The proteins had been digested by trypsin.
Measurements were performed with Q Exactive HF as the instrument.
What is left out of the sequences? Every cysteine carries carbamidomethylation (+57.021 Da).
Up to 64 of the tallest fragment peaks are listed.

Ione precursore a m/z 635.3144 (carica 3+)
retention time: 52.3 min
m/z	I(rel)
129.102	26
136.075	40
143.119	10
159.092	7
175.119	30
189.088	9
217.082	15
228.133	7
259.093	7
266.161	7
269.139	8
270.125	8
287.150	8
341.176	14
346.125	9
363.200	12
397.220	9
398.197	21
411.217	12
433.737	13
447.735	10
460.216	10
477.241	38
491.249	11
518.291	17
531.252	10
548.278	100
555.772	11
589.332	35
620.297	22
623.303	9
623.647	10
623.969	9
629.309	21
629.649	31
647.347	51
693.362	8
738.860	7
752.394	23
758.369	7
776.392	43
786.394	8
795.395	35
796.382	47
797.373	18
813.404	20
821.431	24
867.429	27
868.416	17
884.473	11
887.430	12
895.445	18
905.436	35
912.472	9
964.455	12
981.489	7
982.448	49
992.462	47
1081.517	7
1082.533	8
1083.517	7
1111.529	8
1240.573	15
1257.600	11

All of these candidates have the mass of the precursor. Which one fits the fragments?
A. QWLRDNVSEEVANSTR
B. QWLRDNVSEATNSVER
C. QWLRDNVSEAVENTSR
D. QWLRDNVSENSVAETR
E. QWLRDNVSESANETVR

(A)
Matched b and y ions by option: 13 for A, 8 for B, 10 for C, 8 for D and 8 for E.

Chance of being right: 99%
Labelled peaks: y_1 = 175.12; y_3 = 363.20; y_4 = 477.24; y_5 = 548.28; y_6 = 647.35; y_7 = 776.39; y_8 = 905.44; y_9 = 992.46; y_13^2 = 738.86; y_14^2 = 795.40; b_6 = 813.40; b_7 = 912.47; b_10 = 1257.60; y_4-NH3 = 460.22; y_5-NH3 = 531.25; y_7-H2O = 758.37; y_8-H2O = 887.43; y_14-H2O^2 = 786.39; b_5-H2O^2 = 341.18; b_6-NH3 = 796.38; b_6-H2O^2 = 398.20; b_7-NH3 = 895.45; b_7-H2O^2 = 447.74; b_8-H2O = 981.49; b_8-H2O^2 = 491.25; b_9-NH3 = 1111.53; b_9-H2O^2 = 555.77; b_10-NH3 = 1240.57; b_10-H2O^2 = 620.30; a_2 = 287.15; a_7 = 884.47; precursor-H2O^3 = 629.31; precursor-NH3^3 = 629.65; internal ST = 189.09; internal SE = 217.08; internal EE = 259.09; internal SEE = 346.13; W immonium = 159.09